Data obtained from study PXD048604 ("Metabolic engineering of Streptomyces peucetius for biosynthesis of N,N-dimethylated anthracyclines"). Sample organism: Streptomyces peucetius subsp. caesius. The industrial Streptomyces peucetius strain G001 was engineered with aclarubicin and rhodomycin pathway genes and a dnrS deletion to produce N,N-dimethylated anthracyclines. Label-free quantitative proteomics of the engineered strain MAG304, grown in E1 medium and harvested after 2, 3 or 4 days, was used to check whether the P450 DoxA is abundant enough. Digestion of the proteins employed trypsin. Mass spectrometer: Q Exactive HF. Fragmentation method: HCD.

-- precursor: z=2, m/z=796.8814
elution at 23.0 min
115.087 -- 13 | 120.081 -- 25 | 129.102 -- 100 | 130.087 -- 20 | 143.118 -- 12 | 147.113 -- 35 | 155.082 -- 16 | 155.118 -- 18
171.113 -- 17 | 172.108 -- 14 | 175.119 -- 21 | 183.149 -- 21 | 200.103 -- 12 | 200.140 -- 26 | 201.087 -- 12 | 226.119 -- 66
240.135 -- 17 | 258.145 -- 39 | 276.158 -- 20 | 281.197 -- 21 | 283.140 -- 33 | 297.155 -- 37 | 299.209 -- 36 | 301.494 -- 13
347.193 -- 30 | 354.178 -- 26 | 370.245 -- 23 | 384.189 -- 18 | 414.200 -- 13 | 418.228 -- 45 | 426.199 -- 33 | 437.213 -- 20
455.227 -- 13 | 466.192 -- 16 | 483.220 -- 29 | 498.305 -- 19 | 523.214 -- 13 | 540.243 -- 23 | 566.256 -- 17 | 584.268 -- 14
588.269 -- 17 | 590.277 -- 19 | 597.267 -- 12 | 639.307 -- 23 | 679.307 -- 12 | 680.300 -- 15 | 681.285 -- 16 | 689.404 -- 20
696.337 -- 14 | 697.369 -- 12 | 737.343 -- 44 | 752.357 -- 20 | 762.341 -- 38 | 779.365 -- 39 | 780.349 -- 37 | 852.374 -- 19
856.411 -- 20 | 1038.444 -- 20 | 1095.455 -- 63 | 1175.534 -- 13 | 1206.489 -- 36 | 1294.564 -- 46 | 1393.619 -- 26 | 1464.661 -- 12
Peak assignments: 147.113 (y1), 276.158 (y2), 347.193 (y3), 418.228 (y4), 590.277 (y6), 737.343 (y7), 852.374 (y8), 1038.444 (y10), 1095.455 (y11), 1294.564 (y13), 1393.619 (y14), 1464.661 (y15), 200.140 (b2), 299.209 (b3), 370.245 (b4), 498.305 (b5), 856.411 (b9), 1175.534 (b12), 588.269 (b12++), 129.102 (y1-H2O), 130.087 (y1-NH3), 258.145 (y2-H2O), 1206.489 (y12-NH3), 281.197 (b3-H2O), 143.118 (internal AV-CO), 171.113 (internal AV), 172.108 (internal AQ-CO), 200.103 (internal AQ), 201.087 (internal AE), 120.081 (imm(F))
Proposed sequence: KAVAQGGEDFGDAAEK
Confidence: confident
Molecular formula: C67H105N19O26 | Theoretical neutral mass: 1591.7478 Da | Intensity explained: 53% | Backbone bonds with an ion: 13 of 15 | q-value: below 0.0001 | Measured neutral mass: 1591.748 Da